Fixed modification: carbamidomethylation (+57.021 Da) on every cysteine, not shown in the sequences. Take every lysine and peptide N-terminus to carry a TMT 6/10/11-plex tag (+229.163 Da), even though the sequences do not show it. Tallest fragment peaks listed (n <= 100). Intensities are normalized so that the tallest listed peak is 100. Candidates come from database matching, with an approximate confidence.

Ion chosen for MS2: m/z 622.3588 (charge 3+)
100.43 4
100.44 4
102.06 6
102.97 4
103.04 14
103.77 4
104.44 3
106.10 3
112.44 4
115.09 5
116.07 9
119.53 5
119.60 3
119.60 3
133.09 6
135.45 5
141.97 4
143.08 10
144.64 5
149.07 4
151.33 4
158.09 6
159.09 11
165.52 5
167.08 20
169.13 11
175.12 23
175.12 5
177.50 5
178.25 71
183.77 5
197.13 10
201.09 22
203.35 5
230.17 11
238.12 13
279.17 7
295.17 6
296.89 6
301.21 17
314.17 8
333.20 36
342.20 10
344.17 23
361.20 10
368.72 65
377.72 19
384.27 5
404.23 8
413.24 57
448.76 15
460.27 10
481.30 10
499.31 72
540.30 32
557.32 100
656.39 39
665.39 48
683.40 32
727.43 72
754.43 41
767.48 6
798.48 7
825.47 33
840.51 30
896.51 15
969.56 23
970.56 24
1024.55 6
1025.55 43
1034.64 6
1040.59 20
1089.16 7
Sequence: APTPSAAAELAVPVWR
Confidence: 0.99
Mods: only the fixed ones | Elemental formula: C83[13C]4H138N21[15N]O23 | Theoretical neutral mass: 1864.0410 Da | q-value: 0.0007 | Protein match: Exodeoxyribonuclease 7 large subunit (xseA, Q24V00) | Position in protein: 254-269 | Species: Desulfitobacterium hafniense | Precursor neutral mass: 1864.055 Da | Order not fixed by the main ion series: P2-T3, P4-S5
Annotation:
175.12  y1
361.20  y2
460.27  y3
557.32  y4
279.17  y4(2+)
656.39  y5
727.43  y6
840.51  y7
969.56  y8
1040.59  y9
301.21  b1
499.31  b3
683.40  b5
754.43  b6
825.47  b7
896.51  b8
1025.55  b9
158.09  y1-NH3
344.17  y2-NH3
540.30  y4-NH3
481.30  b3-H2O
665.39  b5-H2O
115.09  int(AA-CO)
143.08  int(AA)
169.13  int(VP-CO)
197.13  int(VP)
201.09  int(AE)
314.17  int(AEL)
413.24  int(ELAV)
102.06  Imm-E
159.09  Imm-W
230.17  intact tag
970.56  y8 isotope

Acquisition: Sample organism: Desulfitobacterium hafniense DCB-2. Recorded for this sample: strain: DCB-2; material: cells; extract: OFF-Gel peptide fraction; fraction: 08. Protein digestion was performed with trypsin. Instrument = Orbitrap Fusion Lumos; fragmentation = HCD.